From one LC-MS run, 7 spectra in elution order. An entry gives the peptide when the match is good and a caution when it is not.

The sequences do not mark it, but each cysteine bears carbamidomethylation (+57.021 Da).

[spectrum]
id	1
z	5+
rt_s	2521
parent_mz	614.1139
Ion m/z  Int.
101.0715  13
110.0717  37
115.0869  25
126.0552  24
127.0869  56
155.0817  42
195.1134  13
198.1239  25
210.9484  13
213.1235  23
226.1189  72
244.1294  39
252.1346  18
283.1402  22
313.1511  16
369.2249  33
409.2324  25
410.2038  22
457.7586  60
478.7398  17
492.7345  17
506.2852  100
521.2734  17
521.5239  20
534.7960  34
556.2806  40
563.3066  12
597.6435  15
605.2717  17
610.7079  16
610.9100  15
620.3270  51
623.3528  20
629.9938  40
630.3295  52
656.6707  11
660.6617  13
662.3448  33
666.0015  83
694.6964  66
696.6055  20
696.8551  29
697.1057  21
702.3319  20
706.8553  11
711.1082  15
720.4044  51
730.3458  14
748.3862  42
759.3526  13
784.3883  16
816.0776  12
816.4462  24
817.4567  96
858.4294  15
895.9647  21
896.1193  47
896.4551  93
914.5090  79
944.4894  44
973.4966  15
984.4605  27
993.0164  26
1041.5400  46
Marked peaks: 369.22 = y3 +PRP, 506.29 = y4 +H, 563.31 = y5 +G, 620.33 = y6 +G, 748.39 = y7 +Q, 973.50 = y9 +PQ, 895.96 = y17^2, 597.64 = y17^3, 944.49 = y18^2 +P, 629.99 = y18^3, 993.02 = y19^2 +P, 662.34 = y19^3, 1041.54 = y20^2 +P, 694.70 = y20^3, 896.12 = y26^3, 226.12 = b2 +PQ, 283.14 = b3 +G, 984.46 = b10, 492.73 = b10^2, 666.00 = b20^3, 816.08 = b24^3, 478.74 = y9-17^2, 198.12 = a2, 127.09 = GP-28 internal, 155.08 = GP internal, 195.11 = PP internal, 252.13 = GPP internal, 101.07 = Imm-Q, 110.07 = Imm-H, 630.33 = y18^3+i, 896.46 = y26^3+i
Possible peptides:
1. PQGPPQQGGHPPPPQGRPQGPPQQGGHPRP at M+1	highly likely
Order taken from the database: P1-Q2, P5-H10, P14-G20, P22-Q23, P28-P30

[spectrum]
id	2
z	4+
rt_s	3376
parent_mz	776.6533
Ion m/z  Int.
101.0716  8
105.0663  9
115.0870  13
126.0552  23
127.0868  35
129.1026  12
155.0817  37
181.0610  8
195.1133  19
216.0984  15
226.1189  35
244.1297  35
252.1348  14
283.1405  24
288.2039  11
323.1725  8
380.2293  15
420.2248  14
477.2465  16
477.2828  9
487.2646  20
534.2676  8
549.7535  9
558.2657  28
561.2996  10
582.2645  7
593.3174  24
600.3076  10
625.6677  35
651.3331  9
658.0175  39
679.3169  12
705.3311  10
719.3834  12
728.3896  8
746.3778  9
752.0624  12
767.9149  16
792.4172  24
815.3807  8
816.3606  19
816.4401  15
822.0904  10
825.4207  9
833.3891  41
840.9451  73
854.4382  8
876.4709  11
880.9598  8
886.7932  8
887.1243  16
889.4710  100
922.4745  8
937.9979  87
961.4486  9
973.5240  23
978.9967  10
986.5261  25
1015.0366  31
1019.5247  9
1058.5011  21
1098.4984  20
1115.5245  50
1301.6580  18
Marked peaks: 244.13 = y2 +PQ, 986.53 = b30^3, 226.12 = y2-18, 746.38 = y7-17, 101.07 = Imm-Q
Possible peptides:
1. SPRSPPGKPQGPPPQGGNQPQGPPPPPGK[Carbamyl]PQ	about even

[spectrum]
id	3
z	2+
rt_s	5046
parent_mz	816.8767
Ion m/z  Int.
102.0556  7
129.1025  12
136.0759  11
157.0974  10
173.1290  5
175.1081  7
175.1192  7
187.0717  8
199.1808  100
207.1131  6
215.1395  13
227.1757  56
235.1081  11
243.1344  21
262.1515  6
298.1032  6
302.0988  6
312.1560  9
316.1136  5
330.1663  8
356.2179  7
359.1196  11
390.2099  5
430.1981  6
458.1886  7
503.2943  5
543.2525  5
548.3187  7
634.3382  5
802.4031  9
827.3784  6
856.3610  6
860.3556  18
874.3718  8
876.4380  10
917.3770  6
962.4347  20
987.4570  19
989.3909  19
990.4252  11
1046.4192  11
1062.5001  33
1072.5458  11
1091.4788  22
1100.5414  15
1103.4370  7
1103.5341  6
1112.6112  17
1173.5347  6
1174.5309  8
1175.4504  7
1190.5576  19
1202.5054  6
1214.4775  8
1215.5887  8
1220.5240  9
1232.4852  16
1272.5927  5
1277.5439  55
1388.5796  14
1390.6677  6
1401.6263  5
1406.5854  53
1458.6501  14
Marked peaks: 175.11 = y2 +VG, 802.40 = y8, 962.43 = y9 +C, 1091.48 = y10 +E, 1220.52 = y11 +E, 1277.54 = y12 +G, 1406.59 = y13 +E, 227.18 = b2 +LL, 356.22 = b3 +E, 987.46 = b8, 1100.54 = b9 +L, 1272.59 = b11 +N[Deamidated]G, 1401.63 = b12 +E, 1458.65 = b13 +G, 157.10 = y2-18, 1202.51 = y11-18, 1388.58 = y13-18, 199.18 = a2, 1072.55 = a9, 187.07 = EG internal, 215.14 = LE-28 internal, 243.13 = LE internal, 298.10 = EGE-18 internal, 302.10 = N[Deamidated]GE internal, 316.11 = EGE internal, 359.12 = N[Deamidated]GEG internal, 102.06 = Imm-E
Possible peptides:
1. LLEGEECRLN[Deamidated]GEGVG	highly likely
Order taken from the database: N10-G11, V14-G15

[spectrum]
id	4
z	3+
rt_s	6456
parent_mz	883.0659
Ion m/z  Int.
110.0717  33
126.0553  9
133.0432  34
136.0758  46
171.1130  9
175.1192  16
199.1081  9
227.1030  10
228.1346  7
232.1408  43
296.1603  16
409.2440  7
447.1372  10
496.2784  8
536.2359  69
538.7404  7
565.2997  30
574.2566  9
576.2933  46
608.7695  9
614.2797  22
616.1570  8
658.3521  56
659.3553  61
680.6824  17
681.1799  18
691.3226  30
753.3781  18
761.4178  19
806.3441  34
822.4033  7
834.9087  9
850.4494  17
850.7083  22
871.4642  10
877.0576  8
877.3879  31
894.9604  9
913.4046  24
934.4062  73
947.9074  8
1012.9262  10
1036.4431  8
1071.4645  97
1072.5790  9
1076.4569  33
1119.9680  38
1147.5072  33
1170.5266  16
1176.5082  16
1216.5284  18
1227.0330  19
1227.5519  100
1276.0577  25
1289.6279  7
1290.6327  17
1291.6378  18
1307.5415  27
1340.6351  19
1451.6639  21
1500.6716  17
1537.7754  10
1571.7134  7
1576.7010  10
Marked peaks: 175.12 = y1 +R, 232.14 = y2 +G, 576.29 = y5 +CAI, 691.32 = y6 +D, 806.34 = y7 +D, 934.41 = y8 +Q, 1071.46 = y9 +H, 536.24 = y9^2, 1170.53 = y10 +V, 1227.55 = y11 +G, 614.28 = y11^2, 1340.64 = y12 +I, 1500.67 = y13 +C, 1571.71 = y14 +A, 947.91 = y16^2 +CY, 1119.97 = y20^2, 1176.51 = y21^2 +L, 1227.03 = y22^2 +T, 850.71 = y23^3 +P, 296.16 = b3 +PPT, 409.24 = b4 +L, 496.28 = b5 +S, 753.38 = b8 +GAE, 913.40 = b9 +C, 1076.46 = b10 +Y, 1147.51 = b11 +A, 1307.54 = b12 +C, 1576.70 = b15 +IGV, 1036.44 = b19^2, 877.06 = p-18^3, 877.39 = p-17^3, 171.11 = IG internal, 199.11 = PT internal, 110.07 = Imm-H, 133.04 = Imm-C(cam), 136.08 = Imm-Y
Possible peptides:
1. PPTLSGAECYACIGVHQDDCAIGR	almost certain
Order taken from the database: G6-E8, C20-I22

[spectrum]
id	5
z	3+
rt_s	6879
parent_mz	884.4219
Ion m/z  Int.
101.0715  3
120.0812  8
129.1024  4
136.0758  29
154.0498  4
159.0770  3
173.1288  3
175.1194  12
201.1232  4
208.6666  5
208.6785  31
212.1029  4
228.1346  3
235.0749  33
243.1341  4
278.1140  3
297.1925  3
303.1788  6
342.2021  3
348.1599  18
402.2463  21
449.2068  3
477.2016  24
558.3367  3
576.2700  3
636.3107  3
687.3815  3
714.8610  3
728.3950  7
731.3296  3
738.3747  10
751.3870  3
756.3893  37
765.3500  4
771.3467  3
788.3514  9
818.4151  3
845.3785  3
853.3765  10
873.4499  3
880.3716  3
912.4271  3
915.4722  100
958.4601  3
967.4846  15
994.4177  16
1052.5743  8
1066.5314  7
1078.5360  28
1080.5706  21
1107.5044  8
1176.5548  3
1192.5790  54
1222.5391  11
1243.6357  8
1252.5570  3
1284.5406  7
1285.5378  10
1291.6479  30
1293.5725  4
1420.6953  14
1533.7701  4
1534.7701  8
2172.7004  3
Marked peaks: 175.12 = y1 +R, 558.34 = y5, 687.38 = y6 +E, 818.42 = y7 +M, 915.47 = y8 +P, 1078.54 = y9 +Y, 1192.58 = y10 +N, 1291.65 = y11 +V, 1420.70 = y12 +E, 1533.77 = y13 +L, 1066.53 = y18-18^2, 159.08 = AS internal, 243.13 = EL internal, 278.11 = NY internal, 342.20 = LEV internal, 136.08 = Imm-Y
Possible peptides:
1. [Acetyl]-GDEASELRSMLEVNYPMENGIVR	highly likely
Order taken from the database: G1-M10, N19-V22

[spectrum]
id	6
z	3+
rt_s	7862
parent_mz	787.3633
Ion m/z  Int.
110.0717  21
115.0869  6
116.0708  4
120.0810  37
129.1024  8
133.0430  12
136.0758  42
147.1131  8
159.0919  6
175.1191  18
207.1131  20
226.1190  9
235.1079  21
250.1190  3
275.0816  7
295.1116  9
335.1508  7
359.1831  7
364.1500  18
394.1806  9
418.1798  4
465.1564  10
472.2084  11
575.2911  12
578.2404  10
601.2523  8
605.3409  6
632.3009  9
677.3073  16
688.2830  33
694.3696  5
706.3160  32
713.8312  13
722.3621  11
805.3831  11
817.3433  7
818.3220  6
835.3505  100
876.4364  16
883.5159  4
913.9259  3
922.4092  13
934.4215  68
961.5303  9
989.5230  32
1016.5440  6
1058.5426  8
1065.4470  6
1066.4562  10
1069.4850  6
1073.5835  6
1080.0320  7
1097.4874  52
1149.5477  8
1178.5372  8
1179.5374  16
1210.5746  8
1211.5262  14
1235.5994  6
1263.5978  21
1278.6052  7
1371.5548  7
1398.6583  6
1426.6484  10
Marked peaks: 175.12 = y1 +R, 335.15 = y2 +C, 472.21 = y3 +H, 601.25 = y4 +E, 688.28 = y5 +S, 835.35 = y6 +F, 418.18 = y6^2, 934.42 = y7 +V, 1097.49 = y8 +Y, 1211.53 = y9 +N, 1371.55 = y10 +C, 575.29 = b5, 722.36 = b6 +F, 876.44 = b8 +PG, 989.52 = b9 +L, 1149.55 = b10 +C, 1263.60 = b11 +N, 632.30 = b11^2, 1426.65 = b12 +Y, 713.83 = b12^2, 817.34 = y6-18, 818.32 = y6-17, 694.37 = a6, 961.53 = a9, 1235.60 = a11, 1398.66 = a12, 207.11 = FS-28 internal, 235.11 = FS internal, 275.08 = CN internal, 364.15 = FSE internal, 110.07 = Imm-H, 120.08 = Imm-F, 133.04 = Imm-C(cam), 136.08 = Imm-Y
Possible peptides:
1. GDVFRFPGLCNYVFSEHCR	almost certain
Order taken from the database: G1-R5, P7-G8

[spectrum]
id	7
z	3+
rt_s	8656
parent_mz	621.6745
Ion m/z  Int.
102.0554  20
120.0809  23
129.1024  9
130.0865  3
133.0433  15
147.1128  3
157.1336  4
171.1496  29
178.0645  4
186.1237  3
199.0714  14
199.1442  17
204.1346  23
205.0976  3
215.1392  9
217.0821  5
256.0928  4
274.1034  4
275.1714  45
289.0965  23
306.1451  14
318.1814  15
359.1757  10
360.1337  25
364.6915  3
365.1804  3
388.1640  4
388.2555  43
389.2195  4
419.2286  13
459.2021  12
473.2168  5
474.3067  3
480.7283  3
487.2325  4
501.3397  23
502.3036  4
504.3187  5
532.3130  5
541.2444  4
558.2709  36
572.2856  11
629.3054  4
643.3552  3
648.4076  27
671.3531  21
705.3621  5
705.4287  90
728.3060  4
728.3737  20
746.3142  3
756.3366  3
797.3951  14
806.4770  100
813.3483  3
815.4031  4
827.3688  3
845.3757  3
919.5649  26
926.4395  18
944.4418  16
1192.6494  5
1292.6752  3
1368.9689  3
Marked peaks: 147.11 = y1 +K, 204.13 = y2 +G, 275.17 = y3 +A, 388.26 = y4 +L, 501.34 = y5 +L, 648.41 = y6 +F, 705.43 = y7 +G, 806.48 = y8 +T, 919.56 = y9 +I, 1192.65 = y12 +GSE, 199.14 = b2 +VV, 359.18 = b3 +C, 487.23 = b4 +Q, 558.27 = b5 +A, 671.35 = b6 +L, 728.37 = b7 +G, 815.40 = b8 +S, 944.44 = b9 +E, 129.10 = y1-18, 130.09 = y1-17, 186.12 = y2-18, 541.24 = b5-17, 797.40 = b8-18, 926.44 = b9-18, 171.15 = a2, 643.36 = a6, 199.07 = SE-18 internal, 205.10 = GF internal, 215.14 = IT internal, 217.08 = SE internal, 256.09 = GSE-18 internal, 274.10 = GSE internal, 289.10 = CQ internal, 306.15 = TGF internal, 318.18 = GFL internal, 360.13 = CQA internal, 388.16 = VCQ internal, 419.23 = ITGF internal, 459.20 = VCQA internal, 473.22 = CQAL internal, 102.06 = Imm-E, 120.08 = Imm-F, 133.04 = Imm-C(cam)
Possible peptides:
1. VVCQALGSEITGFLLAGK	almost certain
Order taken from the database: none

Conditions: Sample organism: Homo sapiens. Recorded for this sample: material: stimulated saliva; extract: LysC and trypsin digest; method: nano-LC C18 reversed phase, Q Exactive HF, top12 DDA HCD. Precursors were fragmented using HCD.